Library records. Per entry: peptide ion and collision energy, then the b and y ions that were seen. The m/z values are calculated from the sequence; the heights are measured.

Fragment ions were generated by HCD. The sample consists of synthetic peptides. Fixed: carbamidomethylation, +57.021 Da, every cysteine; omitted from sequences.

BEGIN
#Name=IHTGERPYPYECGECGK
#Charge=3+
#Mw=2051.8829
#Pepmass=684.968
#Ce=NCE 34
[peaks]
[147.113,37] <y1+>
[204.134,38] <y2+>
[251.150,100] <b2+>
[352.198,5] <b3+>
[364.165,45] <y3+>
[493.208,7] <y4+>
[550.229,18] <y5+>
[710.260,22] <y6+>
[839.302,9] <y7+>
[851.353,22] <y14++>
[901.877,60] <y15++>
[970.407,6] <y16++>
[1002.366,6] <y8+>
[1099.418,21] <y9+>
END

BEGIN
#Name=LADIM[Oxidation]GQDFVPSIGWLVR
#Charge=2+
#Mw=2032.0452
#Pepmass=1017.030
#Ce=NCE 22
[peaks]
[175.119,6] <y1+>
[300.155,6] <b3+>
[387.271,8] <y3+>
[560.275,5] <b5+>
[630.372,20] <y5+>
[745.355,6] <b7+>
[810.914,4] <y14++>
[860.382,5] <b8+>
[927.541,100] <y8+>
[1007.450,8] <b9+>
[1026.609,12] <y9+>
[1106.519,39] <b10+>
[1173.678,10] <y10+>
[1288.705,8] <y11+>
[1473.785,9] <y13+>
[1620.820,4] <y14+>
END

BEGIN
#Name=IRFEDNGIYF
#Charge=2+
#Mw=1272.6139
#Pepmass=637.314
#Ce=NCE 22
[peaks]
[166.086,20] <y1+>
[270.192,1] <b2+>
[329.150,61] <y2+>
[416.701,3] <b7++>
[442.234,1] <y3+>
[473.243,7] <b8++>
[554.775,7] <b9++>
[661.330,2] <b5+>
[775.373,1] <b6+>
[832.395,17] <b7+>
[945.479,100] <b8+>
[1108.542,19] <b9+>
END

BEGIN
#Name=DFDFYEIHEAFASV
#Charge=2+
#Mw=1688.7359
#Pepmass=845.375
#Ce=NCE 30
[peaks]
[118.086,20] <y1+>
[205.118,100] <y2+>
[263.103,61] <b2+>
[276.155,6] <y3+>
[378.130,92] <b3+>
[525.198,13] <b4+>
[598.748,5] <b9++>
[688.261,7] <b5+>
[760.362,17] <y7+>
[817.304,11] <b6+>
[873.446,8] <y8+>
[930.388,6] <b7+>
[1002.489,7] <y9+>
[1067.447,12] <b8+>
[1165.552,18] <y10+>
[1196.490,30] <b9+>
[1267.527,56] <b10+>
[1414.595,27] <b11+>
[1485.632,11] <b12+>
END

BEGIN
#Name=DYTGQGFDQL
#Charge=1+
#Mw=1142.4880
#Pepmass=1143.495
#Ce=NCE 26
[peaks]
[260.160,21] <y2+>
[279.098,13] <b2+>
[375.187,25] <y3+>
[380.145,23] <b3+>
[437.167,21] <b4+>
[522.256,20] <y4+>
[565.225,56] <b5+>
[579.277,67] <y5+>
[622.247,66] <b6+>
[707.336,54] <y6+>
[764.357,91] <y7+>
[769.315,81] <b7+>
[865.405,100] <y8+>
[884.342,57] <b8+>
[1012.401,53] <b9+>
END

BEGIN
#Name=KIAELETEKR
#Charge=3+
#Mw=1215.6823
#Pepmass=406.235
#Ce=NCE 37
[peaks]
[152.111,1] <y2++>
[175.119,78] <y1+>
[216.632,1] <y3++>
[221.637,1] <b4++>
[242.186,4] <b2+>
[267.156,11] <y4++>
[303.214,100] <y2+>
[313.223,4] <b3+>
[331.677,3] <y5++>
[388.219,11] <y6++>
[432.257,33] <y3+>
[442.266,10] <b4+>
[452.740,3] <y7++>
[488.259,6] <y8++>
[533.304,90] <y4+>
[544.801,1] <y9++>
[555.350,6] <b5+>
[662.347,60] <y5+>
[684.393,1] <b6+>
[775.431,42] <y6+>
[904.473,18] <y7+>
[914.483,1] <b8+>
[975.511,19] <y8+>
END

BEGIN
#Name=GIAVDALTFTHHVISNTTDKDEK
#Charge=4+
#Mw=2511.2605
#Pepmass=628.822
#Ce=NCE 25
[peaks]
[147.113,5] <y1+>
[171.113,29] <b2+>
[242.150,32] <b3+>
[276.155,17] <y2+>
[341.218,9] <b4+>
[519.277,2] <y4+>
[542.269,2] <y14+++>
[591.292,5] <y15+++>
[624.974,7] <y16+++>
[625.317,12] <y11++>
[662.669,11] <y17+++>
[686.348,11] <y18+++>
[724.690,65] <y19+++>
[735.352,4] <y6+>
[746.378,5] <b21+++>
[757.713,38] <y20+++>
[762.376,6] <y13++>
[781.392,100] <y21+++>
[812.900,3] <y14++>
[819.087,2] <y22+++>
[836.400,14] <y7+>
[886.434,7] <y15++>
[936.958,14] <y16++>
[993.500,5] <y17++>
[1029.019,3] <y18++>
[1037.475,3] <y9+>
[1086.532,10] <y19++>
[1150.559,3] <y10+>
[1249.627,2] <y11+>
END

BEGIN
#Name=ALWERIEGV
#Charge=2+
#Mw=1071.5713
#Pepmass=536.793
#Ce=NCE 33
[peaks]
[118.086,8] <y1+>
[175.108,13] <y2+>
[185.128,13] <b2+>
[287.171,1] <y5++>
[304.150,1] <y3+>
[328.679,1] <b5++>
[371.208,1] <b3+>
[417.234,1] <y4+>
[444.732,5] <y7++>
[501.274,1] <y8++>
[573.336,15] <y5+>
[656.352,8] <b5+>
[702.378,43] <y6+>
[769.436,3] <b6+>
[888.457,100] <y7+>
[898.478,12] <b7+>
[955.500,5] <b8+>
[1001.541,3] <y8+>
END

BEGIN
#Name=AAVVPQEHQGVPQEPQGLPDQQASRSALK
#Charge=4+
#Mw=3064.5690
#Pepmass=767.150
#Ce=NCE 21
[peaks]
[143.081,6] <b2+>
[147.113,1] <y1+>
[242.150,35] <b3+>
[341.218,19] <b4+>
[494.780,1] <y9++>
[509.259,4] <b10++>
[532.622,8] <y15+++>
[558.793,9] <b11++>
[600.820,2] <y11++>
[607.320,1] <b12++>
[650.673,45] <y18+++>
[671.349,1] <b13++>
[683.696,1] <y19+++>
[685.873,1] <y13++>
[735.870,4] <b14++>
[749.902,2] <y14++>
[791.075,1] <y22+++>
[798.429,23] <y15++>
[862.950,4] <y16++>
[876.776,1] <y24+++>
[909.127,100] <y25+++>
[926.979,2] <y17++>
[936.134,1] <b27+++>
[942.149,20] <y26+++>
[960.490,1] <b9+>
[975.172,12] <y27+++>
[975.506,53] <y18++>
[998.851,1] <y28+++>
[1017.511,2] <b10+>
[1053.551,1] <y20++>
[1116.580,16] <b11+>
[1117.580,10] <y21++>
[1200.633,1] <y11+>
[1470.734,1] <b14+>
END

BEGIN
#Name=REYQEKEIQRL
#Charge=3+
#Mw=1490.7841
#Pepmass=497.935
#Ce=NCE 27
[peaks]
[132.102,1] <y1+>
[265.176,1] <y4++>
[286.151,7] <b2+>
[288.203,7] <y2+>
[289.140,3] <b4++>
[329.698,1] <y5++>
[353.661,1] <b5++>
[393.745,22] <y6++>
[416.262,27] <y3+>
[417.709,4] <b6++>
[449.214,16] <b3+>
[458.267,6] <y7++>
[482.230,52] <b7++>
[529.346,61] <y4+>
[538.772,13] <b8++>
[577.273,41] <b4+>
[602.801,2] <b9++>
[603.828,5] <y9++>
[658.388,100] <y5+>
[668.349,4] <y10++>
[706.315,68] <b5+>
[786.483,15] <y6+>
[834.410,12] <b6+>
[915.526,6] <y7+>
[963.453,2] <b7+>
END

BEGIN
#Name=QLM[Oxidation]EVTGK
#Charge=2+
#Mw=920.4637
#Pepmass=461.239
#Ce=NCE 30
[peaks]
[147.113,39] <y1+>
[204.134,65] <y2+>
[242.150,6] <b2+>
[305.182,100] <y3+>
[340.668,13] <y6++>
[397.210,7] <y7++>
[404.250,32] <y4+>
[533.293,46] <y5+>
[680.328,46] <y6+>
[775.365,6] <b7+>
[793.412,10] <y7+>
END